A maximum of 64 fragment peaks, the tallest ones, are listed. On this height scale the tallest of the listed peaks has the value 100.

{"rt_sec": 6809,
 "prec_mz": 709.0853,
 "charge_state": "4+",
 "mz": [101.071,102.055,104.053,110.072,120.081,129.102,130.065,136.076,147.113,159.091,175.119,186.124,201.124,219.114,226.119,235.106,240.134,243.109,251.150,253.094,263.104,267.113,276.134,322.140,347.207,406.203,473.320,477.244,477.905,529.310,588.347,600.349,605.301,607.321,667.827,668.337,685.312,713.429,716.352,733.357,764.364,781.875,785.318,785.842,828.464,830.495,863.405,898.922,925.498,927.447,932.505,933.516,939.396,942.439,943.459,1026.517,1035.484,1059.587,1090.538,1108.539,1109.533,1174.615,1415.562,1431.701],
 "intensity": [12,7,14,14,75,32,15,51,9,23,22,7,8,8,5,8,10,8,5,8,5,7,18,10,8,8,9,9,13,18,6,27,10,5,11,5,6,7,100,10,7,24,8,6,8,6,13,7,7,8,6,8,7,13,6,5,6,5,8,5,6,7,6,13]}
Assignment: AGFVGGQFWSAYMPC(+57.02)DTQNKDAVKR
Probability correct: 99%
Error: +0.3 ppm | Intensity explained: 57% | Bond coverage: 13 of 24 | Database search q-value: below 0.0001 | From protein: Dipeptidase 1 (Dpep1, P31428) | Position in protein: 73-97 | Organism: Mus musculus | Stretches of unproven order: A1-F3, V4-F8, T17-K20, A22-K24
Matched peaks: y12++ (716.352), F immonium (120.081), Y immonium (136.076), y13++ (781.875), W immonium (159.091), y1 (175.119), b3 (276.134), M immonium (104.053), y16++ (942.439), y12 (1431.701), y12+++ (477.905), y14++ (863.405), a2 (101.071), y11++ (667.827), internal SAY (322.140), y4 (473.320), internal AY (235.106), internal QN (243.109), y15++ (898.922), y10 (1174.615), b8 (764.364), y17++ (1035.484), y5 (588.347), y9 (1059.587)
Probable second peptide in the scan: EHINLGC(+57.02)DVDFDIAGPSIR/3 at m/z 710.01, with y5 (529.310), y6 (600.349), b5 (607.321), y7 (713.429), b8 (939.396)

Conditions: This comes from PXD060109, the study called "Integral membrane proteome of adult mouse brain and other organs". The origin of the sample is Mus musculus. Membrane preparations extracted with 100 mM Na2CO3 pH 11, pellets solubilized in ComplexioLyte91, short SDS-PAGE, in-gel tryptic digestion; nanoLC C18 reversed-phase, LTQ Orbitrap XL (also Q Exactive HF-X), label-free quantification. The sample: genotype: wild type; material: kidney; extract: integral membrane fraction (carbonate-extracted); time: adult. Peptides were generated by digestion with trypsin.